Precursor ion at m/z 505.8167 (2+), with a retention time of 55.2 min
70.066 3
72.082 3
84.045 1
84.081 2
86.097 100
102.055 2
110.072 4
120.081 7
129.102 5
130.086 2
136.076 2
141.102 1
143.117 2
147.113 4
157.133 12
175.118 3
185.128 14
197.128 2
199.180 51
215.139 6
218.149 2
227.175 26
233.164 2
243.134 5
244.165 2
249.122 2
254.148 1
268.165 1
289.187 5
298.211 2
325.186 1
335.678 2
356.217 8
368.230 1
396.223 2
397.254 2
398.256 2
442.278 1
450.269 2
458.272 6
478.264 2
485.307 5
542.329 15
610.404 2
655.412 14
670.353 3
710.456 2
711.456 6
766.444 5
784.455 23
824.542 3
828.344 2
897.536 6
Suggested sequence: ILELGPVAAK (confident)
Mods: none
Precursor error: +1.6 ppm
Bond coverage: 8 of 9
Observed mass: 1009.619 Da
Identified fragments:
147.113 y1
218.149 y2
289.187 y3
485.307 y5
542.329 y6
655.412 y7
784.455 y8
897.536 y9
227.175 b2
356.217 b3
129.102 y1-H2O
130.086 y1-NH3
766.444 y8-H2O
199.180 a2
197.128 int PV
215.139 int LE-CO
243.134 int LE
254.148 int GPV
268.165 int LGP
325.186 int GPVA
70.066 immonium P
72.082 immonium V
84.045 immonium E-H2O
84.081 immonium K-NH3
86.097 immonium L/I
102.055 immonium E

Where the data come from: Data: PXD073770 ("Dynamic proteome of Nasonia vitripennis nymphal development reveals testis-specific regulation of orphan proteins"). The sample originates from Nasonia vitripennis. The enzyme used for digestion was trypsin. Acquired on Q Exactive HF.